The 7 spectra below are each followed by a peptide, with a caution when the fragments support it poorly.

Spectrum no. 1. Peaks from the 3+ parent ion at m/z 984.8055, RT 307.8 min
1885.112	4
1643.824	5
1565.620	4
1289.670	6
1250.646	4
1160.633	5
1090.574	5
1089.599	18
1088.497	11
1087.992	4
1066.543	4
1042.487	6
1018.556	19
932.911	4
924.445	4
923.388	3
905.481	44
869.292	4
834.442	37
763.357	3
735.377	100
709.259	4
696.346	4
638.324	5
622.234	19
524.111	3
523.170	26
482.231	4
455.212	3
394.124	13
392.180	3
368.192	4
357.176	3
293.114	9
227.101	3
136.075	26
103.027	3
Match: DDYEVSC(cam)PELDQLVEAALAVPGVYGSR
Estimated probability: 99%
Mass error: +3.0 ppm
What each peak is: 136.08 (Y immonium), 227.10 (internal-PE), 293.11 (internal-YE), 357.18 (internal-LDQ), 368.19 (y(7)²⁺), 392.18 (internal-YEV), 394.12 (b(3)), 455.21 (internal-PELD), 482.23 (y(4)), 523.17 (b(4)), 622.23 (b(5)), 638.32 (y(6)), 709.26 (b(6)), 735.38 (y(7)), 834.44 (y(8)), 869.29 (b(7)), 905.48 (y(9)), 1018.56 (y(10)), 1089.60 (y(11)), 1160.63 (y(12)), 1289.67 (y(13))

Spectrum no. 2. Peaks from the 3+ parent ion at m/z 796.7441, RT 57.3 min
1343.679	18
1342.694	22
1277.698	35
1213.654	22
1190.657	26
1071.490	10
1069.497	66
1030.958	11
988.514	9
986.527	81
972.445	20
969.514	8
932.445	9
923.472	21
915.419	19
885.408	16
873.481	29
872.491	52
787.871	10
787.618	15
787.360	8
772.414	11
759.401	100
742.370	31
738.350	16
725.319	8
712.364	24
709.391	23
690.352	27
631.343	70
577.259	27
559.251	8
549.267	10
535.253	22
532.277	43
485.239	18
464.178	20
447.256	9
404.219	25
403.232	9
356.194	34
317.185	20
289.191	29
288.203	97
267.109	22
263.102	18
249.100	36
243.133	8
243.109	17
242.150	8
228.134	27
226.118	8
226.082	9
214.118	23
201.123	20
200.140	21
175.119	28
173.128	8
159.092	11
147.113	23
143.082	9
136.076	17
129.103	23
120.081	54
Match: FDNSLINQIENLNIQVEDIR as its M+1 isotope
Estimated probability: 90%
What each peak is: 120.08 (F immonium), 173.13 (internal-SL-CO), 175.12 (y(1)), 200.14 (internal-IN-CO), 201.12 (internal-SL), 228.13 (internal-IN), 242.15 (internal-QI), 243.11 (internal-NQ), 243.13 (internal-IE), 263.10 (b(2)), 288.20 (y(2)), 356.19 (internal-INQ), 403.23 (y(3)), 464.18 (b(4)), 485.24 (internal-NQIE), 532.28 (y(4)), 549.27 (a(5)), 559.25 (b(5)-H2O), 577.26 (b(5)), 631.34 (y(5)), 690.35 (b(6)), 742.37 (y(6)-NH3), 759.40 (y(6)), 787.36 (b(7)-NH3), 872.49 (y(7)), 915.42 (b(8)-NH3), 932.45 (b(8)), 969.51 (y(8)-NH3), 986.53 (y(8)), 1213.65 (y(10)), 1342.69 (y(11))

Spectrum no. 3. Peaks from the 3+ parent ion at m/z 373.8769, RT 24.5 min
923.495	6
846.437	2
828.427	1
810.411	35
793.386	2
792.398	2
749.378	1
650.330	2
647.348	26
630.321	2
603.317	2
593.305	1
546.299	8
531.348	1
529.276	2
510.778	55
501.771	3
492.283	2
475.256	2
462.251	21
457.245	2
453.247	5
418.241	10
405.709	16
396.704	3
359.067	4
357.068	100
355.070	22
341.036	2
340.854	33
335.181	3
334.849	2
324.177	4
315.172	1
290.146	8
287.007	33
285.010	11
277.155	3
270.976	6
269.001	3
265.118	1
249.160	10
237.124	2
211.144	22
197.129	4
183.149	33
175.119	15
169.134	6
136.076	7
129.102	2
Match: VPLYTQKDR
Estimated probability: 99%
Mass error: +0.4 ppm
What each peak is: 136.08 (Y immonium), 169.13 (a(2)), 175.12 (y(1)), 183.15 (internal-PL-CO), 197.13 (b(2)), 211.14 (internal-PL), 237.12 (internal-YT-CO), 249.16 (internal-LY-CO), 265.12 (internal-YT), 277.16 (internal-LY), 290.15 (y(2)), 315.17 (y(5)-H2O²⁺), 324.18 (y(5)²⁺), 340.85 (y(8)³⁺), 396.70 (y(6)-H2O²⁺), 405.71 (y(6)²⁺), 418.24 (y(3)), 453.25 (y(7)-H2O²⁺), 462.25 (y(7)²⁺), 475.26 (internal-PLYT), 501.77 (y(8)-H2O²⁺), 510.78 (y(8)²⁺), 529.28 (y(4)-NH3), 546.30 (y(4)), 603.32 (internal-PLYTQ), 630.32 (y(5)-NH3), 647.35 (y(5)), 792.40 (y(6)-H2O), 793.39 (y(6)-NH3), 810.41 (y(6)), 923.50 (y(7))

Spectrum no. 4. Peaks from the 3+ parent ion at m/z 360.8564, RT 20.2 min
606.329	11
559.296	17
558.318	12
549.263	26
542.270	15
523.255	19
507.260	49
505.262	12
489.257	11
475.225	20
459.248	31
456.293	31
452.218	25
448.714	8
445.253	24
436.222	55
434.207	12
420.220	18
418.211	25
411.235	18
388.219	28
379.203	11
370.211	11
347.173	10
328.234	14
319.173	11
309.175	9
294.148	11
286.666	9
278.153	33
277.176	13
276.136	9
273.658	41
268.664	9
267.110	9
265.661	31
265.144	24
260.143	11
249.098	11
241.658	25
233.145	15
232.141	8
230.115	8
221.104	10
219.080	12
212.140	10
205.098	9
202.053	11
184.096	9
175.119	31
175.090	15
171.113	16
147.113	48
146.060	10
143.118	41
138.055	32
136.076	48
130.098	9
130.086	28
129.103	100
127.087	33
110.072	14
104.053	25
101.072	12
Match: AM(ox)KQVAGTMK
Estimated probability: 99%
Mass error: +0.6 ppm
What each peak is: 101.07 (Q immonium), 104.05 (M immonium), 129.10 (y(1)-H2O), 130.09 (y(1)-NH3), 147.11 (y(1)), 219.08 (b(2)), 230.12 (internal-AGT), 260.14 (y(2)-H2O), 278.15 (y(2)), 347.17 (b(3)), 379.20 (y(3)), 411.24 (b(4)-CH4SO), 418.21 (y(4)-H2O), 436.22 (y(4)), 505.26 (y(9)²⁺), 507.26 (y(5)), 606.33 (y(6))

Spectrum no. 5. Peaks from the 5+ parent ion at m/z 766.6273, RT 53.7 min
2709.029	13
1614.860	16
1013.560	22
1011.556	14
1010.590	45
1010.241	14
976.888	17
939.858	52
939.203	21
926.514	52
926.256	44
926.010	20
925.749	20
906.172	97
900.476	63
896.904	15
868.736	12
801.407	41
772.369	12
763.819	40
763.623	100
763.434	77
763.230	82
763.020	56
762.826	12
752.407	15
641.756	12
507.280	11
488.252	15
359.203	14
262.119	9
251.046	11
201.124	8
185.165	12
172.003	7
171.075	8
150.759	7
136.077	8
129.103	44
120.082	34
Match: KSDIDEIVLVGGSTRIPKIQQLVKEFFNGKEPSR as its M+1 isotope
Estimated probability: 30%
Competing matches: KSDIDEIVLVGGSTRIPKIQQLVKEFFN(deam)GKEPSR, probability 20%; none of these, probability 50%
What each peak is (top candidate): 120.08 (F immonium), 359.20 (y(3)), 488.25 (y(4)), 507.28 (b(9)²⁺), 762.83 (precursor-H2O⁵⁺), 763.02 (precursor-NH3⁵⁺), 801.41 (b(7)), 900.48 (b(8)), 906.17 (y(24)³⁺), 939.20 (y(25)³⁺), 976.89 (y(26)³⁺), 1013.56 (b(9))

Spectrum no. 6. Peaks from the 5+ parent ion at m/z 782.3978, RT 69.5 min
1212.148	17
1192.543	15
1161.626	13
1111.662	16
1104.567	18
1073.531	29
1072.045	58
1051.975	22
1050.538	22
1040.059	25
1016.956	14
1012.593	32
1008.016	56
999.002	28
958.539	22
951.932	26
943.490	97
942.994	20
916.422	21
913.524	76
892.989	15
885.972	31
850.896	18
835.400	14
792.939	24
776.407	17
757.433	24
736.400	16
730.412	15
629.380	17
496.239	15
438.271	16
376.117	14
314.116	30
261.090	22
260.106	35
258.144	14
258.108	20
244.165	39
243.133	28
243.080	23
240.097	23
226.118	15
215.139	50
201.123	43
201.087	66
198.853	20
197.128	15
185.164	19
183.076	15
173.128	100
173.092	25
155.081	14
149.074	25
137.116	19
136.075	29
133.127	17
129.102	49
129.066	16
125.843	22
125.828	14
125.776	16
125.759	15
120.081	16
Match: MQQENMKPQEQLTLEPYERDHAVVVGVYRPPPK as its M+1 isotope
Estimated probability: 45%
Competing matches: MQQEN(deam)MKPQEQLTLEPYERDHAVVVGVYRPPPK, probability 15%; MQQENMKPQEQ(deam)LTLEPYERDHAVVVGVYRPPPK, probability 10%; MQQ(deam)ENMKPQEQLTLEPYERDHAVVVGVYRPPPK, probability 10%; none of these, probability 20%
What each peak is (top candidate): 129.10 (y(1)-H2O), 136.08 (Y immonium), 243.08 (b(2)-NH3), 244.17 (y(2)), 260.11 (b(2)), 438.27 (y(4)), 757.43 (y(6)), 913.52 (y(8)), 1012.59 (y(9)), 1040.06 (y(18)²⁺), 1111.66 (y(10))

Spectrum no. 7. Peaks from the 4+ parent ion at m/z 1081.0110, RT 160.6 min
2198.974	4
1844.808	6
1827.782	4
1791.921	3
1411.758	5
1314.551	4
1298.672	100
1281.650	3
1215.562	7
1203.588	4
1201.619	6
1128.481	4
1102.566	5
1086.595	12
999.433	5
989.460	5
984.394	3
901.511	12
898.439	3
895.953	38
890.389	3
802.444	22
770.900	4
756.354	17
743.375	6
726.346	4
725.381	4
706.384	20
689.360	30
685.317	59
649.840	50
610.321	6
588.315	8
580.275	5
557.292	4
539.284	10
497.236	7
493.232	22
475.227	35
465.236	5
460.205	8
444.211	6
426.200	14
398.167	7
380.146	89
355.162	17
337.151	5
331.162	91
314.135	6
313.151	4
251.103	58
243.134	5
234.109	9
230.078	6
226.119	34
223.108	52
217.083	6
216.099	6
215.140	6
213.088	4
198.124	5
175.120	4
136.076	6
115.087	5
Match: (carb)-LC(cam)YVALDSEQEMAMAASSSSVEKSYELPDGQVITIGNER
Estimated probability: 90%
Mass error: +6.4 ppm
What each peak is: 136.08 (Y immonium), 175.12 (y(1)), 380.15 (internal-SYE), 398.17 (internal-PDGQ), 475.23 (y(4)), 493.23 (internal-SYEL), 497.24 (internal-PDGQV), 588.32 (y(5)), 610.32 (internal-PDGQVI), 649.84 (y(12)²⁺), 689.36 (y(6)), 706.38 (y(13)²⁺), 770.90 (y(14)²⁺), 802.44 (y(7)), 895.95 (y(16)²⁺), 901.51 (y(8)), 1086.60 (y(10)), 1201.62 (y(11)), 1281.65 (y(12)-NH3), 1298.67 (y(12)), 1411.76 (y(13))

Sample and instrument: The sample material stems from Homo sapiens. Protease for the digest: trypsin. MS2 fragmentation method: HCD.